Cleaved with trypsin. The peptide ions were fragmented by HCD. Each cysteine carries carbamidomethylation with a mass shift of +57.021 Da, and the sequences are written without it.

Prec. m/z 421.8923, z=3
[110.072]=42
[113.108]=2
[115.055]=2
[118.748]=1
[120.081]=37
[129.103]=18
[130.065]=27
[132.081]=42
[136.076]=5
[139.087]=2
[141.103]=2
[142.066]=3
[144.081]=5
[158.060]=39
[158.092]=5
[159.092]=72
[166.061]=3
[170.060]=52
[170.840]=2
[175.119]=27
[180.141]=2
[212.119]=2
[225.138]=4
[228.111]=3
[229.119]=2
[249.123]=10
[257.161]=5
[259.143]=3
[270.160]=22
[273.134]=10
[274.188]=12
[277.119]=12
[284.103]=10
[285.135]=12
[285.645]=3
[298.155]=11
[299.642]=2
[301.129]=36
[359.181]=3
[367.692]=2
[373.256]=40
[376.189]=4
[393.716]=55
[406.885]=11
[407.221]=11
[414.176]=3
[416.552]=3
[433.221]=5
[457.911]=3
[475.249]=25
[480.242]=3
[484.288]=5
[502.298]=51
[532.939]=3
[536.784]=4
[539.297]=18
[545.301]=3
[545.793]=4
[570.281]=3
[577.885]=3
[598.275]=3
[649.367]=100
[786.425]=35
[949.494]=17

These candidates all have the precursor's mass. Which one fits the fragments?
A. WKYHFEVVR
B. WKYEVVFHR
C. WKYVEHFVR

Best fit: A

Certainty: 0.99
Ion assignments: 175.119 y1, 274.188 y2, 373.256 y3, 502.298 y4, 649.367 y5, 786.425 y6, 393.716 y6^2, 949.494 y7, 475.249 y7^2, 539.297 y8^2, 158.092 b2^2, 257.161 y2-NH3, 484.288 y4-H2O, 298.155 b2-NH3, 598.275 b4-NH3, 299.642 b4-NH3^2, 229.119 EV internal, 249.123 FE-CO internal, 273.134 YH-CO internal, 277.119 FE internal, 285.135 HF internal, 301.129 YH internal, 376.189 FEV internal, 414.176 HFE internal, 110.072 Imm-H, 120.081 Imm-F, 136.076 Imm-Y, 159.092 Imm-W